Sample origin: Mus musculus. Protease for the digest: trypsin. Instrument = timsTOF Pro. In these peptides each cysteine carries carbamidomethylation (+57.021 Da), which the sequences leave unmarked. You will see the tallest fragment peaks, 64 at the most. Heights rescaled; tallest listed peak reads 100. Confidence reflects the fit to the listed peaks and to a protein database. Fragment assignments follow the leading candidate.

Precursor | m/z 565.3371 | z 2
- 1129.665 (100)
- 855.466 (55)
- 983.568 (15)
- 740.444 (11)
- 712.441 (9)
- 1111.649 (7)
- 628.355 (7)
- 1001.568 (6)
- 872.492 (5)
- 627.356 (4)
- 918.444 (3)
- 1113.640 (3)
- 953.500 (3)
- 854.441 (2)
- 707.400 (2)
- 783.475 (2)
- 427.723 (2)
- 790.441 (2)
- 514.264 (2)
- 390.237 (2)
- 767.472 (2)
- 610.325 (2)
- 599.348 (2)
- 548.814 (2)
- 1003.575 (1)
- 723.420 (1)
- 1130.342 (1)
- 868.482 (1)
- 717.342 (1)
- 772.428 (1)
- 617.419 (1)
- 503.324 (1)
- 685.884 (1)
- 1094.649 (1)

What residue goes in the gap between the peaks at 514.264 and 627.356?
Gap 113.092: leucine or isoleucine (L/I), residue mass 113.084.

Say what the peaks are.
y3+ at 390.237 | y4+ at 503.324 | b4+ at 514.264 | b5-NH3+ at 610.325 | b5+ at 627.356 | a6+ at 712.441 | b6-NH3+ at 723.420 | b6+ at 740.444 | b7+ at 855.466 | b8+ at 983.568 | prec+ at 1129.665

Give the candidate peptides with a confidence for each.
VREELIDKK (secure, 99%)

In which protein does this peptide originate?
Isoleucine--tRNA ligase, cytoplasmic (Iars1, Q8BU30), residues 809 to 817.

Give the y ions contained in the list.
y3 and y4.

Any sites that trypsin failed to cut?
Uncut after R2 and K8; total 2.

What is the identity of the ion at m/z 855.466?
m/z 855.466 represents b7+, namely the first 7 residues (VREELID), charge 1+.